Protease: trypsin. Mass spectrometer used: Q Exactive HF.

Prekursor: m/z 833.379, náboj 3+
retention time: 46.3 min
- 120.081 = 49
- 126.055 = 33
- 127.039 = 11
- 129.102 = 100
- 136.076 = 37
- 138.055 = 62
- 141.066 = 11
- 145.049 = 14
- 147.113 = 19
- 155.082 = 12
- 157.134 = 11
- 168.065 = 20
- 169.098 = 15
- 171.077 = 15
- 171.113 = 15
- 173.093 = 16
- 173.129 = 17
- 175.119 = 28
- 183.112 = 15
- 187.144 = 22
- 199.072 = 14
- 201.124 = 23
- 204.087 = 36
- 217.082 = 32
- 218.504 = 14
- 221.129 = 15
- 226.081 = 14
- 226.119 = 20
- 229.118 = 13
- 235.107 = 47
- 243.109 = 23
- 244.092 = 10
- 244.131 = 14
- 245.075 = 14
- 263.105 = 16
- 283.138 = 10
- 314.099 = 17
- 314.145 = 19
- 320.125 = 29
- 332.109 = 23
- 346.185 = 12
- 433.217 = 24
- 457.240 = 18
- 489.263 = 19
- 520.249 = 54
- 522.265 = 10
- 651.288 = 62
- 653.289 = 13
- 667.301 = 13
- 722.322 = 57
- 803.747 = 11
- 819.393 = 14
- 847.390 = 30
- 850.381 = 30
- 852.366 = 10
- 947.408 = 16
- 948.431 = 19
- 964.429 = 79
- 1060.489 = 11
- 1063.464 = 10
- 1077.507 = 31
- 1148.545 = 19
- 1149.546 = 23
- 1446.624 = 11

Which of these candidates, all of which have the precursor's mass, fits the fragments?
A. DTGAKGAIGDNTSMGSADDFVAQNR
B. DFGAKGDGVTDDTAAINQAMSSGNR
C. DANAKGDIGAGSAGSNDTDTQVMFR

B

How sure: 0.99
Matched peaks: F immonium 120.081; int(TA-H2O) 155.082; int(TA) 173.093; int(VT-CO) 173.129; y1 175.119; int(VT-H2O) 183.112; int(TD-H2O) 199.072; int(VT) 201.124; int(TD) 217.082; int(TAA-H2O) 226.119; a2 235.107; int(NQ) 243.109; int(TAA) 244.131; b2 263.105; int(TDD-H2O) 314.099; int(NQA) 314.145; b3 320.125; int(TDD) 332.109; y3 346.185; y4 433.217; y5 520.249; y6 651.288; y7 722.322; b9 847.390; y8 850.381; y9-NH3 947.408; b10 948.431; y9 964.429; y10-NH3 1060.489; b11 1063.464; y10 1077.507; y11 1148.545; y11 M+1 1149.546